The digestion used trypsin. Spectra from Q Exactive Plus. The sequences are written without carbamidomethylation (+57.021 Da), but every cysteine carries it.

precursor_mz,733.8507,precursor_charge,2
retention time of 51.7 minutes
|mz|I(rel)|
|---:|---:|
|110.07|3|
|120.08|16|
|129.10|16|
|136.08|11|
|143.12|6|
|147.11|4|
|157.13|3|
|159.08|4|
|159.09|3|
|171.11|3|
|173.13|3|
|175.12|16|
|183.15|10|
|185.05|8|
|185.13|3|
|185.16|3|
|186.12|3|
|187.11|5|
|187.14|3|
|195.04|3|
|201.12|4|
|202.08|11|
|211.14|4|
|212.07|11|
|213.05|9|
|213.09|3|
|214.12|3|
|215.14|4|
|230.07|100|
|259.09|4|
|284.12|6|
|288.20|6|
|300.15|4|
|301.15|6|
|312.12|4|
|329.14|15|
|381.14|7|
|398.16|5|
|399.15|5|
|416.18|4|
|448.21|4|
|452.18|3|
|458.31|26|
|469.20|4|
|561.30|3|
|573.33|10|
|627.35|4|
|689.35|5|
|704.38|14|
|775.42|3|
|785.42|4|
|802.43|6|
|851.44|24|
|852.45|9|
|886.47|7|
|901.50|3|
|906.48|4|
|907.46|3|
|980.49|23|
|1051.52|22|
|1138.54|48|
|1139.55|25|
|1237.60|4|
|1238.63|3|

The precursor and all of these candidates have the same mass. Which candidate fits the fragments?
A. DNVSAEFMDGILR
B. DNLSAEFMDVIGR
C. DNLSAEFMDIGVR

The answer is A, DNVSAEFMDGILR. How many b and y ions match? 12 for A, 2 for B and 2 for C.

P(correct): 0.99
Marked peaks: 175.12 y1 +R, 288.20 y2 +L, 458.31 y4 +GI, 573.33 y5 +D, 704.38 y6 +M, 851.44 y7 +F, 980.49 y8 +E, 1051.52 y9 +A, 1138.54 y10 +S, 230.07 b2 +DN, 329.14 b3 +V, 416.18 b4 +S, 212.07 b2-H2O, 213.05 b2-NH3, 312.12 b3-NH3, 398.16 b4-H2O, 399.15 b4-NH3, 469.20 b5-H2O, 202.08 a2, 301.15 a3, 143.12 internal GI-CO, 159.08 internal SA, 171.11 internal GI, 186.12 internal NV-CO, 187.11 internal VS, 214.12 internal NV, 120.08 immonium F